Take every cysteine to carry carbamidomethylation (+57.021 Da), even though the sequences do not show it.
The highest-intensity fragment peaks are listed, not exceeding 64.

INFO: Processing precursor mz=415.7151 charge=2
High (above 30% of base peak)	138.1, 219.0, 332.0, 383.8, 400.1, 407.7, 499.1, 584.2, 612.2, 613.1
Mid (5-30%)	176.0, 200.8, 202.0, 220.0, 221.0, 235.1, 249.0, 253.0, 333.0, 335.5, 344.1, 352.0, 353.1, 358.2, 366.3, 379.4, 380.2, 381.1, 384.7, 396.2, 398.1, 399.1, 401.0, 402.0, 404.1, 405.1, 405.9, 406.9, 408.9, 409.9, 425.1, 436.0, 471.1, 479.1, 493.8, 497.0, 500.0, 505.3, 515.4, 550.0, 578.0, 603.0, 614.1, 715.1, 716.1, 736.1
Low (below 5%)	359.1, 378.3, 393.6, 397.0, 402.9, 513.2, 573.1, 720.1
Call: AM(+15.99)LFVHP (prob. 99%)
Chemical formula: C39H59N9O9S; Share of listed intensity explained: 41%
Identified fragments: 219.0 -> b2, 253.0 -> y2, 332.0 -> b3, 352.0 -> y3, 353.1 -> y3 M+1, 358.2 -> b6++, 380.2 -> y6++, 479.1 -> b4, 499.1 -> y4, 500.0 -> y4 M+1, 612.2 -> y5, 613.1 -> y5 M+1, 715.1 -> b6, 716.1 -> b6 M+1

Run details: The sample was digested using trypsin. Fragmentation method: CID. MS2 resolution: low (0.5 m/z tolerance).